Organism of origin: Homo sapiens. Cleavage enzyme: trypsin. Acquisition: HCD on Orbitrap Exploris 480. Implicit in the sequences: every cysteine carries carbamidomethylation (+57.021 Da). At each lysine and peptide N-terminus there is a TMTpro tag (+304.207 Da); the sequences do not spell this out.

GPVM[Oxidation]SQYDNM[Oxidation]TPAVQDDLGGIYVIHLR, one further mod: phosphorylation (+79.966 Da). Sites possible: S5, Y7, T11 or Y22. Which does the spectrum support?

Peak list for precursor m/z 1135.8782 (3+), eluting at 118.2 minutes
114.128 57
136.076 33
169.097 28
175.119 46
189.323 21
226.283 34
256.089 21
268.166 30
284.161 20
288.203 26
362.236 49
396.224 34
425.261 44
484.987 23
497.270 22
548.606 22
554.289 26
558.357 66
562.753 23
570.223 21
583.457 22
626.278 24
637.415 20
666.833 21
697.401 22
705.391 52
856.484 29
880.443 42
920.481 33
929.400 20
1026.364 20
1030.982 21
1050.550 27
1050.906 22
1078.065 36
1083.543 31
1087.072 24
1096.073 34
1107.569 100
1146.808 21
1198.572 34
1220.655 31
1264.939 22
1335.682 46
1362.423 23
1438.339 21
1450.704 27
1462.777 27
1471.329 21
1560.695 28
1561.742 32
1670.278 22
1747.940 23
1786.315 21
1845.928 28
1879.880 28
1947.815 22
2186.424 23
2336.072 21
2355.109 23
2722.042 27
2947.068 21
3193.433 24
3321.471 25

Supporting ion data: y6 at 880.443, y9 at 1107.569 and y11 at 1335.682. Fit: Y22, not T11. The modification must be on Y22, not on Y7, to fit y6 at 880.443, y9 at 1107.569 and y11 at 1335.682. y6 at 880.443, y9 at 1107.569 and y11 at 1335.682 can be matched with the modification on Y22, but not with it on S5. The site turns out to be Y22: GPVM[Oxidation]SQYDNM[Oxidation]TPAVQDDLGGIY[Phospho]VIHLR.

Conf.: 0.99
Fragment matches: y9 at 1107.569 | b3 at 558.357 | b4 at 705.391 | b1 at 362.236 | y1 at 175.119 | y11 at 1335.682 | y3 at 425.261 | y6 at 880.443 | int(PAVQ) at 396.224 | b8 at 1198.572 | imm(Y) at 136.076 | b6 at 920.481 | y13-NH3 at 1561.742 | y10 at 1220.655 | b7 at 1083.543 | int(PAV) at 268.166 | b6-CH4SO at 856.484 | int(PA) at 169.097 | y16 at 1845.928 | b11 at 1560.695 | y12 at 1450.704 | y8 at 1050.550 | y2 at 288.203 | y9(2+) at 554.289 | int(PAVQDD) at 626.278 | y7(2+) at 497.270 | y5 at 637.415